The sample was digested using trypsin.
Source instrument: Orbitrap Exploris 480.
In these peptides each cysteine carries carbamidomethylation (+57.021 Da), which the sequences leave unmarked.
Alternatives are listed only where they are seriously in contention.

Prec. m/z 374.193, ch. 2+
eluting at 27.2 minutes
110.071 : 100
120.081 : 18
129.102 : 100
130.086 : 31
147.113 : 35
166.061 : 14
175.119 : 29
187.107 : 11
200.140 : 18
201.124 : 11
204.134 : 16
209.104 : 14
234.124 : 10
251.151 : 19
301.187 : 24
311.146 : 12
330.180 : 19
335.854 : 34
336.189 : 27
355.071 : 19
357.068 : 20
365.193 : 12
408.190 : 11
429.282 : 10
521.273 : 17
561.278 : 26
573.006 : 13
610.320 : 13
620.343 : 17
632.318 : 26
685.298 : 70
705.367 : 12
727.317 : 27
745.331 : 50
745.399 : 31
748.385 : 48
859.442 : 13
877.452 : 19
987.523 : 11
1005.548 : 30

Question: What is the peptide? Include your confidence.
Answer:
* HAFTSGK	near certain

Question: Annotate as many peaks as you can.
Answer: 110.071 is Imm-H, 120.081 is Imm-F, 129.102 is y1-H2O+, 130.086 is y1-NH3+, 147.113 is y1+, 187.107 is y2-NH3+, 204.134 is y2+, 209.104 is b2+, 365.193 is p-H2O++, 521.273 is y5-H2O+, 610.320 is y6+

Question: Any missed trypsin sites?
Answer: No.

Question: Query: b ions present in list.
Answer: b2.